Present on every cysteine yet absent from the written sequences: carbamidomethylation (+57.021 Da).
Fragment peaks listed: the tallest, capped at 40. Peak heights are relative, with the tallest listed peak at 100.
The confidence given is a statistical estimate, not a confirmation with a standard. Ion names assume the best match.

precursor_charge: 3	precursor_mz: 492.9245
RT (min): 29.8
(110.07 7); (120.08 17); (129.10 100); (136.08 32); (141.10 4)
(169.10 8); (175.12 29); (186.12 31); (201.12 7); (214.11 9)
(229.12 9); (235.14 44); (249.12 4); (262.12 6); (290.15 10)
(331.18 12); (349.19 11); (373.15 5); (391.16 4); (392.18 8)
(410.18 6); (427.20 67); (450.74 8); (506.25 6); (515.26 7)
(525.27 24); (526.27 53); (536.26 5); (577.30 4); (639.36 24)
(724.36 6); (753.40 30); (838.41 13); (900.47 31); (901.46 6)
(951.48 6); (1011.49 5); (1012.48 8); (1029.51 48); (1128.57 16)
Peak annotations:
y1 +R	175.12
y2 +D	290.15
y3 +H	427.20
y3(2+)	214.11
y4 +V	526.27
y5 +L	639.36
y6 +N	753.40
y7 +F	900.47
y7(2+)	450.74
y8 +E	1029.51
y8(2+)	515.26
y9 +V	1128.57
b2 +GK	186.12
b3 +Y	349.19
b5 +VE	577.30
b6 +F	724.36
b7 +N	838.41
b8 +L	951.48
y3-NH3	410.18
y8-H2O	1011.49
y8-NH3	1012.48
y8-H2O(2+)	506.25
b2-NH3	169.10
b3-H2O	331.18
internal VE-CO	201.12
internal VE	229.12
internal FN	262.12
internal EFN-H2O	373.15
internal EFN	391.16
internal YVE	392.18
immonium H	110.07
immonium F	120.08
immonium Y	136.08
Sequence: GKYVEFNLVHDR [0.99]
Modifications: none; Molecular formula: C67H101N19O19; Calculated monoisotopic mass: 1475.7521 Da; Intensity explained: 74%; Bonds covered: 10 of 11; Organism: Sordaria macrospora

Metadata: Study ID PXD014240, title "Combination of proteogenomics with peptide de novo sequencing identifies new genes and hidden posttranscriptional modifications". Organism of origin: Sordaria macrospora. The sample: strain: R19027 (wild type); genotype: wild type; genome: PRJNA391581; material: mycelium; time: 7 days; medium: BMM liquid medium; method: trypsin digestion, pH 8. Proteolysis was carried out with trypsin.